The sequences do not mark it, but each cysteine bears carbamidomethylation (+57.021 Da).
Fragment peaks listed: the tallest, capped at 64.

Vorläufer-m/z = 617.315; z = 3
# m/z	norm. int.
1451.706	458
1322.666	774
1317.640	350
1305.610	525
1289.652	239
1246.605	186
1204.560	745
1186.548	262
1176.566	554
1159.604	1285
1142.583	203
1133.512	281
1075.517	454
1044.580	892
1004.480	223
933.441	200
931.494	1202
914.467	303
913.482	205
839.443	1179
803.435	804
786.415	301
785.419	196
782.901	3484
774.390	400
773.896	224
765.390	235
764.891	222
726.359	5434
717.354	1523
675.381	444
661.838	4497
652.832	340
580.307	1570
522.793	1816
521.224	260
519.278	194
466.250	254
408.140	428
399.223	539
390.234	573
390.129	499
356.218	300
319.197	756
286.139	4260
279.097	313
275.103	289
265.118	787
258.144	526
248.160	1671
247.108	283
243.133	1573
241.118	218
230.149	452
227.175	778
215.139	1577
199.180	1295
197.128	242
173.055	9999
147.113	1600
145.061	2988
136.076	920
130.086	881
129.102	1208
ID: [Carbamyl]-ELLEYDLQQREAATK
Reliability: very likely, 90%
Close rivals: nothing close
Mods: carbamylation on the N-terminus; Elemental formula: C79H128N22O29; Matched intensity: 91%; Cleavages seen: 14 of 14; Neutral mass: 1848.923 Da; Order not fixed by the main ion series: none
Fragment annotation: [(129.102, "y1-H2O"), (130.086, "y1-NH3"), (136.076, "immonium Y"), (145.061, "a1"), (147.113, "y1"), (173.055, "b1"), (199.180, "internal LL-CO"), (215.139, "internal LE-CO"), (227.175, "internal LL"), (230.149, "y2-H2O"), (243.133, "internal LE"), (248.160, "y2"), (258.144, "a2"), (279.097, "internal YD"), (286.139, "b2"), (319.197, "y3"), (356.218, "internal LLE"), (390.129, "internal EYD-H2O"), (390.234, "y4"), (399.223, "b3"), (408.140, "internal EYD"), (466.250, "y8^2"), (519.278, "y5"), (521.224, "internal LEYD"), (522.793, "y9^2"), (580.307, "y10^2"), (652.832, "y11-H2O^2"), (661.838, "y11^2"), (675.381, "y6"), (717.354, "y12-H2O^2"), (726.359, "y12^2"), (773.896, "y13-H2O^2"), (774.390, "y13-NH3^2"), (782.901, "y13^2"), (785.419, "y7-H2O"), (786.415, "y7-NH3"), (803.435, "y7"), (839.443, "y14^2"), (913.482, "y8-H2O"), (914.467, "y8-NH3"), (931.494, "y8"), (1044.580, "y9"), (1142.583, "y10-NH3"), (1159.604, "y10"), (1322.666, "y11"), (1451.706, "y12")]

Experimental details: Cleavage enzyme: trypsin. The instrument was Orbitrap Exploris 480, and the fragmentation method was HCD.